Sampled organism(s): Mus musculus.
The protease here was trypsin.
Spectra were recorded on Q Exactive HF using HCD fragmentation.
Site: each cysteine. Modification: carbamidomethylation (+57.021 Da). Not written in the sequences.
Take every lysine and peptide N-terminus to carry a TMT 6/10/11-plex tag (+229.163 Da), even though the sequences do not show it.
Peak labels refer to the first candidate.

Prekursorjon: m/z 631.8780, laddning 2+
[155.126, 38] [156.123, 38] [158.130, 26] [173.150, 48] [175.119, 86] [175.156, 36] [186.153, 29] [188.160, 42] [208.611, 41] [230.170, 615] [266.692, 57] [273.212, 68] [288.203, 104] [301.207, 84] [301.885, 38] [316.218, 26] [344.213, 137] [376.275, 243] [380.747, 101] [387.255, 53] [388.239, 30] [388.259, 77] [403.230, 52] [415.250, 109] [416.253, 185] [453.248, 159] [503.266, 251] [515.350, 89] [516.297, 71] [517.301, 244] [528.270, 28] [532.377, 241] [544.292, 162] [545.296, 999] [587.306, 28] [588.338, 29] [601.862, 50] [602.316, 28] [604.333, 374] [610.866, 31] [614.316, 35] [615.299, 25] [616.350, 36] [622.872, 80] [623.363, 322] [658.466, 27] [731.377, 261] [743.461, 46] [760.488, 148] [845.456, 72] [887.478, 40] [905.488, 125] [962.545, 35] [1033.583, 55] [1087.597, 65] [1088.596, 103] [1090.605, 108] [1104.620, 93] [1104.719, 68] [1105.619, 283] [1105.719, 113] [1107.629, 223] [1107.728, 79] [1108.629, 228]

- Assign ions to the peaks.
  cleaved tag: 230.170
a(1): 273.212
b(1): 301.207
y(1): 376.275
y(4)++: 380.747
b(2): 388.239
b(3): 503.266
y(2)-NH3: 515.350
y(2): 532.377
b(4): 616.350
prec-H2O++: 622.872
prec-NH3++: 623.363
b(5): 731.377
y(4)-NH3: 743.461
y(4): 760.488
b(6): 887.478
y(6): 962.545

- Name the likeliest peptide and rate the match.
  ASDLDRK (confidence 99%)

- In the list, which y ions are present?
  y1, y2, y4 and y6.

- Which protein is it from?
  Laminin subunit gamma-1 (Lamc1, P02468), residues 1549 to 1555.